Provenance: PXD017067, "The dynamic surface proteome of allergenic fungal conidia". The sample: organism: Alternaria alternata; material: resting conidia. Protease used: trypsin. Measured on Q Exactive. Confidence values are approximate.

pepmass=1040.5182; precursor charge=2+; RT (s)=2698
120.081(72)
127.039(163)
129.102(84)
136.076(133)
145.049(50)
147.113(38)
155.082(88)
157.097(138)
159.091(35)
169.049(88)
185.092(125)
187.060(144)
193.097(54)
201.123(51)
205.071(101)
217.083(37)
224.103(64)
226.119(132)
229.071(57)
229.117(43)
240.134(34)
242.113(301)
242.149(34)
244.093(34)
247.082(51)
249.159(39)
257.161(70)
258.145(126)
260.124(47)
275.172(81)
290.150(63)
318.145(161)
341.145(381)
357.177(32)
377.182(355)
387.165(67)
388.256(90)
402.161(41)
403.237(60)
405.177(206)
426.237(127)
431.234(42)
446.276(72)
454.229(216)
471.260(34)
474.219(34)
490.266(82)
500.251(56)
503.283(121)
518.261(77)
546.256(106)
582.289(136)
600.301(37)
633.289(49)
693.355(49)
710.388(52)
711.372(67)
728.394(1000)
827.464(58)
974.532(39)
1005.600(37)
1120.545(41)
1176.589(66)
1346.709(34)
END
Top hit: SPGYIDTGLSDFVPQDIQK, probability 99%
Modified residues: none
Chemical formula: C93H142N22O32
Monoisotopic mass: 2079.0161 Da
Precursor error: +2.8 ppm
Cleavages seen: 13 of 18
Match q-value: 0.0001
Neutral mass: 2079.022 Da
Specificity: one end was not made by the enzyme
Annotated peaks: 120.081 -> immonium F, 129.102 -> y1-H2O, 136.076 -> immonium Y, 147.113 -> y1, 155.082 -> int PG, 157.097 -> a2, 185.092 -> b2, 201.123 -> int LS, 217.083 -> int DT, 224.103 -> b3-H2O, 226.119 -> int PQ, 229.117 -> int ID, 242.113 -> b3, 242.149 -> int IQ, 244.093 -> int QD, 257.161 -> y2-H2O, 258.145 -> y2-NH3, 275.172 -> y2, 318.145 -> int PGY, 341.145 -> int PQD, 357.177 -> int QDI, 377.182 -> a4, 387.165 -> b4-H2O, 388.256 -> y3, 405.177 -> b4, 454.229 -> int PQDI, 490.266 -> a5, 500.251 -> b5-H2O, 503.283 -> y4, 518.261 -> b5, 546.256 -> int PGYID, 582.289 -> int PQDIQ, 633.289 -> b6, 710.388 -> y6-H2O, 711.372 -> y6-NH3, 728.394 -> y6, 827.464 -> y7, 974.532 -> y8, 1176.589 -> y10